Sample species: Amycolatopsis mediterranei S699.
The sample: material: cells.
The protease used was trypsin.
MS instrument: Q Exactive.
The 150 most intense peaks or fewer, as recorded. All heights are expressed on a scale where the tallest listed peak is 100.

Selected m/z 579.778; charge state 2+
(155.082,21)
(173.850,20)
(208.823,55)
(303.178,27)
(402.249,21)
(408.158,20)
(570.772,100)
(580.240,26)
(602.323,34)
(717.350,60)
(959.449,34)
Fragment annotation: 303.178: y3 +GAR | 402.249: y4 +V | 602.323: y6 +AE | 717.350: y7 +D | 959.449: y9 +NQ | 570.772: precursor-H2O^2
Peptide call: QANQDAEVGAR
Reliability: very strong, 99%
Theoretical neutral mass: 1157.5425 Da | Intensity explained: 66% | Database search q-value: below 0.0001 | Protein match: XRE family transcriptional regulator (RAM_00095, A0A9R0U489) | Precursor neutral mass: 1157.541 Da | Stretches of unproven order: Q1-A2, N3-Q4, A6-E7, G9-R11